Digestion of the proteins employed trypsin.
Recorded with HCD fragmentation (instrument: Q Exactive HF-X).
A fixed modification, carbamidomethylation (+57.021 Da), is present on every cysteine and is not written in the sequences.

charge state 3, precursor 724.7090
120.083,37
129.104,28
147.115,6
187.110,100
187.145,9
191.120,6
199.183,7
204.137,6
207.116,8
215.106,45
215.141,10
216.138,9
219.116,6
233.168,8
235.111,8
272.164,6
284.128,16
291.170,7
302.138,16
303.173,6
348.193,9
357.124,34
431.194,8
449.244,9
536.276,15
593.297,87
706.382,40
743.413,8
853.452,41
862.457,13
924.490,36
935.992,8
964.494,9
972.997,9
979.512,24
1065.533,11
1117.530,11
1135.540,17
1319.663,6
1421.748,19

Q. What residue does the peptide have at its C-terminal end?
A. Lysine, i.e. K.

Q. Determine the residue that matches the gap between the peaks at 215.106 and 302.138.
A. A residue mass of 87.032, that of serine (S), matches the observed gap of 87.032.

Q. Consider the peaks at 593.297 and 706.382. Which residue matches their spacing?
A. Gap: 113.085 | Match: leucine or isoleucine (L/I) | Residue mass: 113.084

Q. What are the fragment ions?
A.
y1: 147.115
y2: 204.137
y3: 291.170
y4: 348.193
y5: 449.244
y6: 536.276
y7: 593.297
y8: 706.382
y9: 853.452
y10: 924.490
y15: 1421.748
y18(2+): 862.457
y19(2+): 935.992
y20(2+): 979.512
b2: 215.106
b3: 302.138
b11: 1135.540
b13: 1319.663
y1-18: 129.104
b3-18: 284.128
b4-18: 431.194
b11-18: 1117.530
a2: 187.110
internal-TI-28: 187.145
internal-AF-28: 191.120
internal-SF-28: 207.116
internal-TI: 215.141
internal-SK: 216.138
internal-AF: 219.116
internal-SF: 235.111
internal-SSK: 303.173
Imm-F: 120.083

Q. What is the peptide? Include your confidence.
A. DVSFSSKPGETIAFIGSTGSGK (high, 99%)

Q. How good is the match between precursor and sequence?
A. Calculated m/z 724.6988 implies an error of +14.0 ppm.